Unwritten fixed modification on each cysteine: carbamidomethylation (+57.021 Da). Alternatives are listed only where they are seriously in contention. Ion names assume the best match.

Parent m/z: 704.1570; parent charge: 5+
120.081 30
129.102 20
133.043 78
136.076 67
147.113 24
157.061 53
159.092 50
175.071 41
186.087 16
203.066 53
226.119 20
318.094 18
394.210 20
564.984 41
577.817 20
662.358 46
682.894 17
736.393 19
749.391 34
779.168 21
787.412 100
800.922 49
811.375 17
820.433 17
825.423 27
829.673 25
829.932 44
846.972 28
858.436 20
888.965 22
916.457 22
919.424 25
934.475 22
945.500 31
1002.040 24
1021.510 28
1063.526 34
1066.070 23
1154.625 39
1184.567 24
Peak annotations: 147.113 = y1+ +K, 662.358 = y5+, 749.391 = y6+ +S, 820.433 = y7+ +A, 934.475 = y8+ +N, 1021.510 = y9+ +S, 1184.567 = y10+ +Y, 203.066 = b2+ +SD, 318.094 = b3+ +D, 129.102 = y1-H2O+, 916.457 = y8-H2O+, 175.071 = a2+, 120.081 = F immonium, 136.076 = Y immonium
Putative peptide: SDDSATPERVEHRVNLTAILQYSNASPFRDK (prob. 90%)
Mods: none
Formula: C150H238N46O52
Mass error: +2.6 ppm
Protein: Gastrula zinc finger protein xFG20-1-like isoform X2 (LOC113505463, A0A7E5WUL1)
Taxon: Trichoplusia ni
Neutral mass: 3515.749 Da
Order not fixed by the main ion series: S1-D2, S4-Q21, P27-D30

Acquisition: Species: Trichoplusia ni. Sample details: strain: High Five cells; material: purified recombinant human UBR4/KCMF1/CALM1 complex with copurified insect proteins; extract: HisTrap affinity and size-exclusion purification. The digesting enzyme was trypsin. Instrument = Orbitrap Exploris 480; fragmentation = HCD.